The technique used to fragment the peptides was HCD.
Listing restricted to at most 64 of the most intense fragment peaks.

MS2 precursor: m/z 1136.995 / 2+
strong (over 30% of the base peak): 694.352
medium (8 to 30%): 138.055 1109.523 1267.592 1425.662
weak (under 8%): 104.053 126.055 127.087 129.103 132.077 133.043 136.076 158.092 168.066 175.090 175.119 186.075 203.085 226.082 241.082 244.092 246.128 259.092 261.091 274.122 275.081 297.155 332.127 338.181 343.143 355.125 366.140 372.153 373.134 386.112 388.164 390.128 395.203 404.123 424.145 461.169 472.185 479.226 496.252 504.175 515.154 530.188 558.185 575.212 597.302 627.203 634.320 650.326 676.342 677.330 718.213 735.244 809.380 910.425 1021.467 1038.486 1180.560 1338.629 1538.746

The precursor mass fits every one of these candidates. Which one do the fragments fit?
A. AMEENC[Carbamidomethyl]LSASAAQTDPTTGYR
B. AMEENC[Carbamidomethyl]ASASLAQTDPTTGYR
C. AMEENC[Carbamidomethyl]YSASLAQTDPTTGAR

Best fit: A
Number of matched b and y ions: 20 for A, 16 for B and 7 for C.

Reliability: very high
Fragment annotation:
175.119,y(1)
338.181,y(2)
395.203,y(3)
496.252,y(4)
597.302,y(5)
694.352,y(6)
809.380,y(7)
910.425,y(8)
1038.486,y(9)
1109.523,y(10)
1180.560,y(11)
1267.592,y(12)
1338.629,y(13)
1425.662,y(14)
1538.746,y(15)
203.085,b(2)
332.127,b(3)
461.169,b(4)
575.212,b(5)
735.244,b(6)
158.092,y(1)-NH3
479.226,y(4)-NH3
676.342,y(6)-H2O
677.330,y(6)-NH3
1021.467,y(9)-NH3
558.185,b(5)-NH3
718.213,b(6)-NH3
175.090,a(2)
226.082,int EN-H2O
241.082,int EE-H2O
244.092,int EN
246.128,int C[Carbamidomethyl]L-CO
259.092,int EE
261.091,int ME
274.122,int C[Carbamidomethyl]L
275.081,int NC[Carbamidomethyl]
355.125,int EEN-H2O
373.134,int EEN
386.112,int ENC[Carbamidomethyl]-H2O
388.164,int NC[Carbamidomethyl]L
404.123,int ENC[Carbamidomethyl]
504.175,int MEEN
104.053,imm(M)
133.043,imm(C(cam))
136.076,imm(Y)